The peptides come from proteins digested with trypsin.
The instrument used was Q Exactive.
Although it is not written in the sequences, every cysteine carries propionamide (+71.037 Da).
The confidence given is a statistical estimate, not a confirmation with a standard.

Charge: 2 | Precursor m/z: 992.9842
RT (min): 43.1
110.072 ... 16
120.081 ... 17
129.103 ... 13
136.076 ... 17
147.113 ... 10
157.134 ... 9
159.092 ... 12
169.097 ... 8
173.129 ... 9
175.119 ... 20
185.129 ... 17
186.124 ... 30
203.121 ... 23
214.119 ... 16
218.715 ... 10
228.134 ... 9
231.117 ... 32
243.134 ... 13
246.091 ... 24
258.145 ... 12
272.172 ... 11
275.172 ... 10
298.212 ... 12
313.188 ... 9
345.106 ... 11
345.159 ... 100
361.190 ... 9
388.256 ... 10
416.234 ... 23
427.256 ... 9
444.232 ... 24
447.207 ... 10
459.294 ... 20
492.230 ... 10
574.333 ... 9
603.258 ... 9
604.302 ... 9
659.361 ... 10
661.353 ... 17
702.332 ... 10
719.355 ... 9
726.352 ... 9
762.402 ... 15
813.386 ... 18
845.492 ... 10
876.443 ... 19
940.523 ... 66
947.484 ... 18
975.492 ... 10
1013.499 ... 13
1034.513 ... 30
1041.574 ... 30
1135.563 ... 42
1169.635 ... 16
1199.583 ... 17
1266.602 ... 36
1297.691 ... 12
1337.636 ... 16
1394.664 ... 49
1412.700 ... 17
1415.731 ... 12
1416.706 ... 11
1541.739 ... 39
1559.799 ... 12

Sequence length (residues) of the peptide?
19 residues.

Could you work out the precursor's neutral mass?
1983.954 Da, which is the difference m/z − 1.00728 multiplied by 2.

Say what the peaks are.
mz,ion
147.113,y1 +K
275.172,y2 +Q
388.256,y3 +L
459.294,y4 +A
661.353,y6 +SD
762.402,y7 +T
876.443,y8 +N
947.484,y9 +A
1034.513,y10 +S
1135.563,y11 +T
1266.602,y12 +M
1337.636,y13 +A
1394.664,y14 +G
1541.739,y15 +F
231.117,b2 +VM
345.159,b3 +N
444.232,b4 +V
719.355,b7 +FGA
129.103,y1-H2O
258.145,y2-NH3
702.332,b7-NH3
203.121,a2
416.234,a4
186.124,internal-NV-CO
214.119,internal-NV
246.091,internal-MN
313.188,internal-ALQ
361.190,internal-NVF
492.230,internal-MNVF
120.081,Imm-F

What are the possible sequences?
- VMNVFGAMTSANTSDALQK (99%)
Probably mixed in: ALLEFDQQTPALQNEIR (2+), giving y1 175.119, b2 185.129, b3 298.212, b4 427.256, y8 940.523, y9 1041.574, y10 1169.635, y11 1297.691